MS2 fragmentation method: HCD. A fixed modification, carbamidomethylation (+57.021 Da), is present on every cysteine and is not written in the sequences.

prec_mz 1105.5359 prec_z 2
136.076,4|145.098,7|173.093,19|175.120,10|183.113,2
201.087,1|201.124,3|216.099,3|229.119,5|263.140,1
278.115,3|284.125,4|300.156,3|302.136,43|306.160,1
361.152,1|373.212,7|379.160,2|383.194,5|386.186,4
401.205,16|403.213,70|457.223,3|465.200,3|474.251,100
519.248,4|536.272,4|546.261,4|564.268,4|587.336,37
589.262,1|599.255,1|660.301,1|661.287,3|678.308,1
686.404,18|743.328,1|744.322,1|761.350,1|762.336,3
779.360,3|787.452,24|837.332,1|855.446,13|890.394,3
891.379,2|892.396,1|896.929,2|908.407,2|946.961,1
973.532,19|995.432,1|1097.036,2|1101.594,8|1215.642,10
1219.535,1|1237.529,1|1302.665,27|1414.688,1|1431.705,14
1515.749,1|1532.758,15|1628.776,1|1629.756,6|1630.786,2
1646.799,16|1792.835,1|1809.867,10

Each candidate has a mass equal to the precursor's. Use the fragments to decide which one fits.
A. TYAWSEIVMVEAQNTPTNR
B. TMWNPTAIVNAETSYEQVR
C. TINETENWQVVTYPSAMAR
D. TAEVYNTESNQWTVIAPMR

Which one? D, TAEVYNTESNQWTVIAPMR.

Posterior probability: 99%
Ions assigned: immonium Y at 136.08 | a2 at 145.10 | b2 at 173.09 | y1 at 175.12 | TV-H2O internal at 183.11 | AE internal at 201.09 | TV internal at 201.12 | NT internal at 216.10 | EV internal at 229.12 | VY internal at 263.14 | YN internal at 278.12 | b3-H2O at 284.13 | AEV internal at 300.16 | b3 at 302.14 | y2 at 306.16 | YNT-H2O internal at 361.15 | a4 at 373.21 | YNT internal at 379.16 | b4-H2O at 383.19 | y3-NH3 at 386.19 | b4 at 401.21 | y3 at 403.21 | y4-NH3 at 457.22 | y4 at 474.25 | a5 at 536.27 | b5-H2O at 546.26 | b5 at 564.27 | y5 at 587.34 | b6-H2O at 660.30 | b6-NH3 at 661.29 | b6 at 678.31 | y6 at 686.40 | b7-H2O at 761.35 | b7-NH3 at 762.34 | b7 at 779.36 | y7 at 787.45 | b8-H2O at 890.39 | b8-NH3 at 891.38 | y15-NH3^2 at 896.93 | b8 at 908.41 | y8 at 973.53 | b9 at 995.43 | y9 at 1101.59 | y10 at 1215.64 | b11-H2O at 1219.54 | b11 at 1237.53 | y11 at 1302.67 | y12-NH3 at 1414.69 | y12 at 1431.71 | y13 at 1532.76 | y14 at 1646.80 | y15-NH3 at 1792.84 | y15 at 1809.87